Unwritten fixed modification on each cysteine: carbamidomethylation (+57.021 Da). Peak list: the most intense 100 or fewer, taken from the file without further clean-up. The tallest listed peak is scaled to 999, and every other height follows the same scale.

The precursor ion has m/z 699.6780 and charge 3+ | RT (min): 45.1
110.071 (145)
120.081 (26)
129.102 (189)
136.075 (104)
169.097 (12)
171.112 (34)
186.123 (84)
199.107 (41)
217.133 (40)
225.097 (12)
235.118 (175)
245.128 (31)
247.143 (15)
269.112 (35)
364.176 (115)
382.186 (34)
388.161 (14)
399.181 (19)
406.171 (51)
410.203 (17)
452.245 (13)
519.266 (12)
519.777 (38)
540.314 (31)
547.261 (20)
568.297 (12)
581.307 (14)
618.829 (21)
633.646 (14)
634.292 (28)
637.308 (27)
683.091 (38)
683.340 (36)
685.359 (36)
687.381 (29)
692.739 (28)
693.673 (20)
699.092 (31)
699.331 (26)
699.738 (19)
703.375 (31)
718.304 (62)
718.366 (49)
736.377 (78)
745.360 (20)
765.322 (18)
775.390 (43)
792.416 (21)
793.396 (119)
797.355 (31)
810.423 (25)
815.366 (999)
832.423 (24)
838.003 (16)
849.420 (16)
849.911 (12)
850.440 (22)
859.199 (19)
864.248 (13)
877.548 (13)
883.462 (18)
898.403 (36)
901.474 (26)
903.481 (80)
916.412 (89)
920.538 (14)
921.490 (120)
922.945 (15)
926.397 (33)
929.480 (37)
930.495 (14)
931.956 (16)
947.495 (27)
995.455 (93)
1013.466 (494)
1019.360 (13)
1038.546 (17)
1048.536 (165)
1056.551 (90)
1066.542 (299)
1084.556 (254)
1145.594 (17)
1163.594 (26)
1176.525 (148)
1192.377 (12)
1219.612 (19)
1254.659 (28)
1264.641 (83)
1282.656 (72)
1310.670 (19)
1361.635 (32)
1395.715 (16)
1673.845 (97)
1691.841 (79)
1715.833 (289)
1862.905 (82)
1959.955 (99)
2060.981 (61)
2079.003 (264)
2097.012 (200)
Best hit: HPFPASVGKYPTPPSQHSY
Confidence: 99%
PTMs: none; Share of listed intensity explained: 75%; Cleavages seen: 12 of 18; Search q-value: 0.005; Protein: Neurogenic locus notch homolog protein 2 (NOTCH2, Q04721); Position in protein: 2374-2392
What each peak is: imm. H = 110.071, imm. F = 120.081, imm. Y = 136.075, internal PA = 169.097, internal PT-28 = 171.112, internal GK = 186.123, internal PT = 199.107, internal PF-28 = 217.133, internal HS = 225.097, b2 = 235.118, internal PF = 245.128, y2 = 269.112, b3-18 = 364.176, b3 = 382.186, y3-18 = 388.161, y7-18^2+ = 399.181, y3 = 406.171, internal PPSQ = 410.203, b9-18^2+ = 452.245, internal PASVGK = 540.314, internal PPSQH = 547.261, internal PPSQHS = 634.292, b6 = 637.308, parent-18^3+ = 693.673, b7-18 = 718.366, b7 = 736.377, b8-18 = 775.390, b8 = 793.396, y7-18 = 797.355, y7 = 815.366, y16-18^2+ = 849.420, y16-17^2+ = 849.911, y8-18 = 898.403, b9-18 = 903.481, y8 = 916.412, b9 = 921.490, y17-18^2+ = 922.945, y17^2+ = 931.956, y9-18 = 995.455, y9 = 1013.466, b10-18 = 1066.542, b10 = 1084.556, b11-18 = 1163.594, y10 = 1176.525, a12 = 1254.659, b12-18 = 1264.641, b12 = 1282.656, y12 = 1361.635, b16-18 = 1673.845, b16 = 1691.841, y16 = 1715.833, y17 = 1862.905, y18 = 1959.955, parent = 2097.012

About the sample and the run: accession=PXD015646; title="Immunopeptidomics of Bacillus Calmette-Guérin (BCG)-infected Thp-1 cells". The sample: organism: Homo sapiens infected with Mycobacterium bovis BCG; strain: THP-1; material: macrophage-like cells (PMA-differentiated); treatment: infection with BCG-GFP; extract: HLA class I-bound peptides (W6/32 immunoprecipitation); fraction: pooled even HPLC fractions. Protease: none. Spectra from Orbitrap Fusion Lumos.